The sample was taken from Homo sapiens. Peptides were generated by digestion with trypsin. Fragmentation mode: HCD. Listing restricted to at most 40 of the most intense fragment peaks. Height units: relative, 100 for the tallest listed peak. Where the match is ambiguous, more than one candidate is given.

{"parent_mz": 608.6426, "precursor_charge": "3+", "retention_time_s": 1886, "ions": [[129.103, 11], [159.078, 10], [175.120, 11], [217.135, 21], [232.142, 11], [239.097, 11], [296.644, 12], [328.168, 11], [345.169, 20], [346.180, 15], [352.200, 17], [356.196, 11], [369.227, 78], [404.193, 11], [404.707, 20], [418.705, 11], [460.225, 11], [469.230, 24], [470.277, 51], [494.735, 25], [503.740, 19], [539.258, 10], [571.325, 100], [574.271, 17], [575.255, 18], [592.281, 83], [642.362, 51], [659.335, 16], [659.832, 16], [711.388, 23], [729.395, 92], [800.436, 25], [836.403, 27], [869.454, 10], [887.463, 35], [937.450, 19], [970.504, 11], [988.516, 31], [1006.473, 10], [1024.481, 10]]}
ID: KSM(ox)TQPFTSASATTPPR
ID confidence: confident
Modifications: oxidation on M3; Formula: C77H126N22O27S; Precursor mass error: +9.7 ppm; Share of listed intensity explained: 86%; Bonds covered: 11 of 16; Source protein: Ly6/PLAUR domain-containing protein 5 (LYPD5, Q6UWN5); Species: Homo sapiens; Neutral mass: 1822.906 Da
Interpreted peaks: 571.325: y5; 729.395: y7; 592.281: b5; 369.227: y3; 642.362: y6; 470.277: y4; 887.463: y9; 988.516: y10; 836.403: b7; 800.436: y8; 469.230: b8(2+); 711.388: y7-H2O; 345.169: b6(2+); 937.450: b8; 503.740: b9-H2O(2+); 575.255: b5-NH3; 574.271: b5-H2O; 352.200: y3-NH3; 346.180: int PFT; 296.644: b5(2+); 460.225: b8-H2O(2+); 970.504: y10-H2O; 328.168: int PFT-H2O; 418.705: b7(2+); 356.196: y7-H2O(2+); 175.120: y1; 1006.473: b9-H2O; 159.078: int SA; 869.454: y9-H2O; 539.258: b10-H2O(2+); 1024.481: b9